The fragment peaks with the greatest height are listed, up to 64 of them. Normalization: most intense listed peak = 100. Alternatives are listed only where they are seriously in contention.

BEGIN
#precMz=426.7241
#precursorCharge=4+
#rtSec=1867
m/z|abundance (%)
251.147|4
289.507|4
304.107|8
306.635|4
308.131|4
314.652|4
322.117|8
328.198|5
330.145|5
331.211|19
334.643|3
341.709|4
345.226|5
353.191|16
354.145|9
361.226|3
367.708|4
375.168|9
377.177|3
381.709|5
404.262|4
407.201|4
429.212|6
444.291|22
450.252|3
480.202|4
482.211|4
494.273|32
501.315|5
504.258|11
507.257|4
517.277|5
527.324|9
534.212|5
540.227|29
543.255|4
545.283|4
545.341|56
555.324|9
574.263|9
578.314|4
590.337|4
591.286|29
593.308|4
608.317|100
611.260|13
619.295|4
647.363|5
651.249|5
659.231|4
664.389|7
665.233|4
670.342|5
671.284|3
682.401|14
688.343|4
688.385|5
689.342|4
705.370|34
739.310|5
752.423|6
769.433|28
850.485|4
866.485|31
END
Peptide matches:
1. DC[Propionamide]HLAQVPSHTVVAR [99%]
PTMs: propionamide on C2; Calculated mass: 1702.8573 Da; Error: +5.8 ppm; Intensity explained: 33%; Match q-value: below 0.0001; Organism: Homo sapiens; Observed mass: 1702.867 Da; Stretches of unproven order: D1-L4, V13-R15
Annotation: y3 +VAR (345.226) | y4 +V (444.291) | y5 +T (545.341) | y6 +H (682.401) | y6++ (341.709) | y7 +S (769.433) | y8 +P (866.485) | b4 (540.227) | b5 +A (611.260) | b6 +Q (739.310) | y3-NH3 (328.198) | y5-H2O (527.324) | y6-H2O (664.389)

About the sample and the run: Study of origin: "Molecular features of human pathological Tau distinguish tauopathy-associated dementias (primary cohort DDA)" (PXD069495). Species: Homo sapiens. Recorded for this sample: material: cerebral cortex; clinical group: chronic traumatic encephalopathy; extract: sarkosyl-insoluble fraction. Peptides were produced with trypsin as the protease. The instrument in this experiment was timsTOF Pro.